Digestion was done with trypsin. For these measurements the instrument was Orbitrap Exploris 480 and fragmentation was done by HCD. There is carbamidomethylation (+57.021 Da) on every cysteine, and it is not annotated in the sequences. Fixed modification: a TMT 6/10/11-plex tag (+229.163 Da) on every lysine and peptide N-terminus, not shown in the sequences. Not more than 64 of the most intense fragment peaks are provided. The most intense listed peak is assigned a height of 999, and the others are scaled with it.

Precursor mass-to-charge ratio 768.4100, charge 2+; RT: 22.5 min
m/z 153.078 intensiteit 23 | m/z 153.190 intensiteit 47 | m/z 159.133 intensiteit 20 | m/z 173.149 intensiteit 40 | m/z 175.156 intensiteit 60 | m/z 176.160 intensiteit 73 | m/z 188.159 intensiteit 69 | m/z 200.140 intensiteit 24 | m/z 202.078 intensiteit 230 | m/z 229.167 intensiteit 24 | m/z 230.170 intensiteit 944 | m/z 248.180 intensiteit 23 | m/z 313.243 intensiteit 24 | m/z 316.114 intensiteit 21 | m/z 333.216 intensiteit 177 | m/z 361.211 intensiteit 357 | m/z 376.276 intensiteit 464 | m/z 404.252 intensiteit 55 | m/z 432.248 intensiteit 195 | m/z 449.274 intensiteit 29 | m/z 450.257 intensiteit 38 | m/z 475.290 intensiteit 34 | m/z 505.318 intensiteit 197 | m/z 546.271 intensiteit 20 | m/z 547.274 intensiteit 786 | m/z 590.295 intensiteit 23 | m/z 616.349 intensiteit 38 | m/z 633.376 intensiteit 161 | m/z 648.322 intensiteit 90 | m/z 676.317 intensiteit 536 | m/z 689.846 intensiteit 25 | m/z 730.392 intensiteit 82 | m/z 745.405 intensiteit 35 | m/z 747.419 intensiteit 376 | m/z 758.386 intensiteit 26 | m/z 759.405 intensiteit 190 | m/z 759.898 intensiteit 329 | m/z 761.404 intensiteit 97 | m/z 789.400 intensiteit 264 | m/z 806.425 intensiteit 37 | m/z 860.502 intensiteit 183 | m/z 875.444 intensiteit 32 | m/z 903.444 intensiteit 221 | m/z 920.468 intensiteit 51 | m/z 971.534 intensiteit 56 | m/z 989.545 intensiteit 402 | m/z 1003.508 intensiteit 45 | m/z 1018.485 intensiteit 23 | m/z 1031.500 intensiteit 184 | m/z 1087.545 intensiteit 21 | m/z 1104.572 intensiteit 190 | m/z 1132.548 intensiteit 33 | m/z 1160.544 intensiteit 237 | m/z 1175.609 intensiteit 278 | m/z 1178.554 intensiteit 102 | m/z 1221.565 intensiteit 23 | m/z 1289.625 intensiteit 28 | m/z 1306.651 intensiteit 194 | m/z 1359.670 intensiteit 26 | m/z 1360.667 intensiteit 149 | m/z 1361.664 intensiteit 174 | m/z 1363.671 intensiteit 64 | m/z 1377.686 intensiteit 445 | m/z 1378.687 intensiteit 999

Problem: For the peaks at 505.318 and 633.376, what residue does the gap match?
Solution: The match is glutamine (Q): gap 128.058, residue mass 128.059.

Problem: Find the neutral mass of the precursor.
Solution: First m/z − 1.00728, then × 2: 1534.805 Da.

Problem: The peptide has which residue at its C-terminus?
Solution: Residue: lysine (K).

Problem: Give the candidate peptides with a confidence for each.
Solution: MADEINQEK (confidence 0.99)

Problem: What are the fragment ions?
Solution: 230.170 [tag ion]; 316.114 [internal-ADE]; 333.216 [a1]; 361.211 [b1]; 376.276 [y1]; 404.252 [a2]; 432.248 [b2]; 505.318 [y2]; 547.274 [b3]; 616.349 [y3-17]; 633.376 [y3]; 648.322 [a4]; 676.317 [b4]; 730.392 [y4-17]; 747.419 [y4]; 759.405 [precursor-18^2]; 759.898 [precursor-17^2]; 761.404 [a5]; 789.400 [b5]; 860.502 [y5]; 875.444 [a6]; 903.444 [b6]; 971.534 [y6-18]; 989.545 [y6]; 1003.508 [a7]; 1031.500 [b7]; 1087.545 [y7-17]; 1104.572 [y7]; 1132.548 [a8]; 1160.544 [b8]; 1175.609 [y8]

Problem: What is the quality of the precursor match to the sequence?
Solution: Theory gives m/z 768.4106; the error is then -0.8 ppm.

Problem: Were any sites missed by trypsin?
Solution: Zero missed sites.

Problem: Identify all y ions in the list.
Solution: y1, y2, y3, y4, y5, y6, y7 and y8.